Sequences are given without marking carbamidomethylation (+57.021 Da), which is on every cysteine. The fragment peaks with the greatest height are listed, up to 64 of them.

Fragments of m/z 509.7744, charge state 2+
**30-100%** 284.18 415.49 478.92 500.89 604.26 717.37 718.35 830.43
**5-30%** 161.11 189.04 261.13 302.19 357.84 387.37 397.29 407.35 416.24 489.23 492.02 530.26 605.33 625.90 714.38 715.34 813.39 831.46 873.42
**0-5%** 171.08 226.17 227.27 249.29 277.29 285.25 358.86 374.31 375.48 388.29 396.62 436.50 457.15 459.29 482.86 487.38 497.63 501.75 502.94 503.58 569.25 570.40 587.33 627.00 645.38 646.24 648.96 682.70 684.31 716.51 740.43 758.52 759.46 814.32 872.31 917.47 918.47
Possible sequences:
#1 TSLLDDINK: 99%
Monoisotopic mass: 1017.5342 Da
Precursor error: +0.0 ppm
Backbone bonds with an ion: 8 of 8
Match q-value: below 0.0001
Protein match: Heat shock 70 kDa protein 12B (A0A8W8L1B7)
Residues: 158-166
Species: Magallana gigas
Residues whose order the peaks leave open: none
Fragment assignments:
mz,ion
261.13,y2
374.31,y3
489.23,y4
604.26,y5
717.37,y6
830.43,y7
917.47,y8
459.29,y8^2
189.04,b2
302.19,b3
530.26,b5
645.38,b6
872.31,b8
813.39,y7-NH3
171.08,b2-H2O
284.18,b3-H2O
397.29,b4-H2O
161.11,a2
500.89,precursor-H2O^2
605.33,y5 isotope
646.24,b6 isotope
718.35,y6 isotope
814.32,y7-NH3 isotope
831.46,y7 isotope
918.47,y8 isotope

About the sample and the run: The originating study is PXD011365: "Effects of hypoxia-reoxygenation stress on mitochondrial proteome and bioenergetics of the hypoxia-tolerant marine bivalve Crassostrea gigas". Organism: Magallana gigas. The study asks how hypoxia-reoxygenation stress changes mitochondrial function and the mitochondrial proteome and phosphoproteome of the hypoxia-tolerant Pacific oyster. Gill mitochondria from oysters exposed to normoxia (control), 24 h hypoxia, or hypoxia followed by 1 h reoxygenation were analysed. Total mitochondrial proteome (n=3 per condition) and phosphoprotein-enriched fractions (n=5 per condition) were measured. Recorded for this sample: material: gill mitochondria; extract: phosphoprotein-enriched mitochondrial proteins. enzyme=trypsin. MS2 resolution: low (0.5 m/z tolerance).